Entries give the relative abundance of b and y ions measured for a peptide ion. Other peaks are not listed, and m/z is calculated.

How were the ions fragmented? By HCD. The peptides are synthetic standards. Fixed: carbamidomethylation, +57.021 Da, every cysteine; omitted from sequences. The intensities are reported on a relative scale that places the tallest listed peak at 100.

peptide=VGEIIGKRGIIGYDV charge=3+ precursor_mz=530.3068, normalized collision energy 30
118.086 32 y1
157.097 12 b2
233.113 25 y2
286.140 25 b3
399.224 14 b4
512.308 6 b5
539.306 2 y10(2+)
568.861 6 b11(2+)
595.848 4 y11(2+)
597.372 4 b12(2+)
652.390 6 y12(2+)
678.904 6 b13(2+)
716.912 9 y13(2+)
736.417 100 b14(2+)
745.422 42 y14(2+)
1023.631 2 b10
1077.605 2 y10

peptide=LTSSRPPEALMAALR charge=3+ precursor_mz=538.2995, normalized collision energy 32
175.119 3 y1
215.139 8 b2
359.240 2 y3
430.277 8 y4
534.797 5 y10(2+)
561.318 9 y5
612.848 1 y11(2+)
656.364 7 y12(2+)
674.402 2 y6
699.880 100 y13(2+)
745.439 3 y7
750.404 57 y14(2+)
868.452 2 b8
939.489 4 b9
1052.573 2 b10
1068.587 7 y10

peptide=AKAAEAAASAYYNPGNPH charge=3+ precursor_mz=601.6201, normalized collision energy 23
156.077 6 y1
200.139 3 b2
253.130 20 y2
261.127 29 y5(2+)
318.148 10 y6(2+)
342.214 1 b4
342.687 2 b8(2+)
367.172 4 y3
386.203 4 b9(2+)
399.680 7 y7(2+)
421.722 5 b10(2+)
424.194 8 y4
471.256 3 b5
481.212 5 y8(2+)
503.254 8 b11(2+)
516.730 1 y9(2+)
521.247 100 y5
542.293 5 b6
560.246 2 y10(2+)
584.785 5 b12(2+)
613.330 7 b7
635.290 37 y6
641.807 6 b13(2+)
684.367 8 b8
771.400 7 b9
775.865 2 b16(2+)
798.353 21 y7
842.437 23 b10
961.416 9 y8
1005.500 25 b11
1032.453 2 y9
1119.485 1 y10
1168.563 5 b12
1282.606 4 b13

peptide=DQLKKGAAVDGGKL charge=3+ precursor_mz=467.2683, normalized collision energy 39
132.102 31 y1
159.113 2 y3(2+)
244.093 100 b2
245.137 2 y5(2+)
260.197 26 y2
317.218 12 y3
357.177 10 b3
371.216 2 b7(2+)
374.240 45 y4
406.735 3 b8(2+)
458.267 6 y10(2+)
489.267 75 y5
522.314 8 y11(2+)
542.293 7 b11(2+)
578.856 4 y12(2+)
588.335 15 y6
613.367 3 b5
659.372 7 y7
670.388 8 b6
730.409 2 y8
741.425 5 b7
787.431 9 y9
812.462 8 b8
911.531 1 b9
915.526 8 y10

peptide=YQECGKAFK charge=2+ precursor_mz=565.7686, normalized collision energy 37
147.113 53 y1
292.129 76 b2
294.181 41 y2
355.686 9 y6(2+)
365.218 41 y3
420.208 1 y7(2+)
421.172 13 b3
484.237 4 y8(2+)
493.313 11 y4
550.335 40 y5
581.202 2 b4
710.365 58 y6
766.319 3 b6
837.356 7 b7
839.408 100 y7
967.467 13 y8
984.424 2 b8